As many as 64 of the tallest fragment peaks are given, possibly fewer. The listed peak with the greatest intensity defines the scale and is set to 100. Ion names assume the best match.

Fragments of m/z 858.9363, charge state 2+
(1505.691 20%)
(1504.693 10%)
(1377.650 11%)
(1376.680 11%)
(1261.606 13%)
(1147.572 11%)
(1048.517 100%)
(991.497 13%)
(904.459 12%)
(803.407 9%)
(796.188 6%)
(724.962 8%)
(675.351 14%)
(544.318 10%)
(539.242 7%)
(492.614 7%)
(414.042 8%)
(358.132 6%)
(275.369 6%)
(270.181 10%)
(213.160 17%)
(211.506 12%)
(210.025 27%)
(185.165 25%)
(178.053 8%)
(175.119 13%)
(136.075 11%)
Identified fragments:
m/z 175.119: y1
m/z 185.165: a2
m/z 213.160: b2
m/z 270.181: b3
m/z 358.132: internal GADN
m/z 544.318: y4
m/z 675.351: y5
m/z 803.407: y6
m/z 904.459: y7
m/z 991.497: y8
m/z 1048.517: y9
m/z 1147.572: y10
m/z 1376.680: y12
m/z 1504.693: y14
What it could be:
1) IVGADNVGSTQMQQIR - firm
Modified residues: none | Theoretical neutral mass: 1715.8625 Da

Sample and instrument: Digested with trypsin. Data were collected with HCD fragmentation on Q Exactive.